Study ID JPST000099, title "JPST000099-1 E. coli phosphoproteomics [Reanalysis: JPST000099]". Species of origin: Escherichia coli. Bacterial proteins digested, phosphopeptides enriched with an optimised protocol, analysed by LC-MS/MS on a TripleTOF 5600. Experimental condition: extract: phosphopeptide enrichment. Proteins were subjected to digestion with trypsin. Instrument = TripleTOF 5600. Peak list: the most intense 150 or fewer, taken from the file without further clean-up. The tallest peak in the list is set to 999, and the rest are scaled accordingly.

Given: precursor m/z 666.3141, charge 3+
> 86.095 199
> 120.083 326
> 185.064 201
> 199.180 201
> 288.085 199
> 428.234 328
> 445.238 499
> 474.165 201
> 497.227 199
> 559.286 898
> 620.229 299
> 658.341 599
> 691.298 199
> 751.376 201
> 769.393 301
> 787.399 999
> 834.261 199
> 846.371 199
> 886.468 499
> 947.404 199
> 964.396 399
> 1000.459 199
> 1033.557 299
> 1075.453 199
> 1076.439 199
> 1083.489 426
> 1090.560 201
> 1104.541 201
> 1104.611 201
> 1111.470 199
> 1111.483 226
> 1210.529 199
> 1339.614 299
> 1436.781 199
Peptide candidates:
  IGDGDQFSSGFVEVNPNSK | 90%
Modifications: none
Elemental formula: C86H129N23O32
Matched intensity: 53%
Bonds covered: 7 of 18
Measured neutral mass: 1995.920 Da
Stretches of unproven order: I1-S9, P16-K19
Fragment ions: Imm-L/I 86.095, Imm-F 120.083, int DGD 288.085, y4 445.238, y5 559.286, y6 658.341, y7-H2O 769.393, y7 787.399, y8 886.468, b10 964.396, y10 1090.560, b11 1111.470, b12 1210.529